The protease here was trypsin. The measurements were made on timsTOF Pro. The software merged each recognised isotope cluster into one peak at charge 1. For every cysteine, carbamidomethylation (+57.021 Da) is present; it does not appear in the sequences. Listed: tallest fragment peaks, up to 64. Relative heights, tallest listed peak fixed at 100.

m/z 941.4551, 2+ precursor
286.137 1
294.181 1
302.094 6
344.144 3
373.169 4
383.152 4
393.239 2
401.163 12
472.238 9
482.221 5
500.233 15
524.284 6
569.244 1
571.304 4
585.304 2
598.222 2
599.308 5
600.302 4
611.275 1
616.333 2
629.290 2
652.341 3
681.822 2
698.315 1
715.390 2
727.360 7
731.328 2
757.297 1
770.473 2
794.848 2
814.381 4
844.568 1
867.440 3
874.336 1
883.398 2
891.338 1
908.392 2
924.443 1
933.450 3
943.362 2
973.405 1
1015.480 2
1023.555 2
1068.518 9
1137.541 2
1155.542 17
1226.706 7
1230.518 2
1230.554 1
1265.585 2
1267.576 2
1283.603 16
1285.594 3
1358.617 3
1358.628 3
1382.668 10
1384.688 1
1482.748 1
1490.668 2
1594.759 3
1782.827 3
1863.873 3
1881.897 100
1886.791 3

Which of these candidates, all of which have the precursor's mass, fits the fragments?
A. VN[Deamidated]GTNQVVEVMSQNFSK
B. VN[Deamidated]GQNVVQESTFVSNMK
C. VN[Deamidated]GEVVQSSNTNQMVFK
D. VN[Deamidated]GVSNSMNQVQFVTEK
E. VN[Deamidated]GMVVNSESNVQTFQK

The answer is C. Matched b and y ion counts: 2 for A, 2 for B, 17 for C, 1 for D and 1 for E.

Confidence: 95%
Interpreted peaks:
286.137: GEV internal
294.181: y2
373.169: a4
383.152: b4-H2O
401.163: b4
472.238: a5
482.221: b5-H2O
500.233: b5
524.284: y4
571.304: a6
599.308: b6
652.341: y5
727.360: b7
814.381: b8
867.440: y7
883.398: b9-H2O
1015.480: b10
1068.518: y9
1137.541: y10-H2O
1155.542: y10
1230.554: b12
1265.585: y11-H2O
1283.603: y11
1358.617: b13
1382.668: y12
1782.827: y16
1881.897: prec